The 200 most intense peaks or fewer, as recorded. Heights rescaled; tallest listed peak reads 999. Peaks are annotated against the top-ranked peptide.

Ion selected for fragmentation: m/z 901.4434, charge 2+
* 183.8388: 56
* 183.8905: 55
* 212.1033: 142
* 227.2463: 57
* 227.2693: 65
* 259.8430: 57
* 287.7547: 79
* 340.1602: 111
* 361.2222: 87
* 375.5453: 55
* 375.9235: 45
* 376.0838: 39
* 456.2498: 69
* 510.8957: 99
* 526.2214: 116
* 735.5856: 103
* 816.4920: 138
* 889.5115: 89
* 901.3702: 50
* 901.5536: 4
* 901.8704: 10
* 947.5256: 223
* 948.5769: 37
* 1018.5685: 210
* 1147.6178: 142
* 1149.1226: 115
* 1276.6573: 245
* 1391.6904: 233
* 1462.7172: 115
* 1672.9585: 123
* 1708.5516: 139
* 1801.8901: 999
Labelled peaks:
1276.6573 → y11
1391.6904 → y12
947.5256 → y8
1018.5685 → y9
1147.6178 → y10
212.1033 → b2
816.4920 → y7
526.2214 → b5
1462.7172 → y13
340.1602 → b3
361.2222 → y3
Putative peptide: PNQADEEAMTQIIRVS
Probability correct: 0.99
Alternatives: none in contention
Molecular formula: C74H124N22O28S
Calculated mass: 1800.8676 Da
Mass error: +2.6 ppm
Intensity explained: 43%
Source protein: Nuclear transcription factor Y subunit alpha (NFYA, P23511)
Location: 332-347
Organism: Homo sapiens
Precursor neutral mass: 1800.872 Da

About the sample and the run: The biological material was derived from Homo sapiens. Enzyme: none (no digestion step).